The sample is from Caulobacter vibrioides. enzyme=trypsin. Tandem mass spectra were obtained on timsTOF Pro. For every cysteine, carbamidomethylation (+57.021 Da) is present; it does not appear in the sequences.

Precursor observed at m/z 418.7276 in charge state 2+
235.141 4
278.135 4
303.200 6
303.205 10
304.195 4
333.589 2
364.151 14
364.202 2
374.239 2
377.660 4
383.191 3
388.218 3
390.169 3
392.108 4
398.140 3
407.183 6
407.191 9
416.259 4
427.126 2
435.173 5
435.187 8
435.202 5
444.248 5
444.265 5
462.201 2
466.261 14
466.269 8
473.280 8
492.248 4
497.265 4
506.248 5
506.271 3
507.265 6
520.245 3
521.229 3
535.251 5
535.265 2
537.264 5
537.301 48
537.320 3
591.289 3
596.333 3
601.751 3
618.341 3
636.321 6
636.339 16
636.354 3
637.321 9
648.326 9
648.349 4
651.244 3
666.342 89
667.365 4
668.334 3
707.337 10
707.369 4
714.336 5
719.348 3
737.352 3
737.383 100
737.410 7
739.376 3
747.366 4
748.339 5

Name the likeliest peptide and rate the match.
VAEAYVGK (very strong)

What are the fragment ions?
303.21 is y3; 466.27 is y4; 537.30 is y5; 666.34 is y6; 737.38 is y7; 648.33 is y6-H2O; 364.15 is internal EAY; 435.19 is internal AEAY

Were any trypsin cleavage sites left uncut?
None.

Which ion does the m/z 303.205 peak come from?
The signal at m/z 303.205 corresponds to y3, namely the last 3 residues (VGK), charge 1+.

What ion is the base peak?
At m/z 737.383 the ion is y7, which denotes the last 7 residues (AEAYVGK), charge 1+.

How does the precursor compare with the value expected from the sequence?
The calculated m/z equals 418.7293; accordingly, the error equals -4.0 ppm.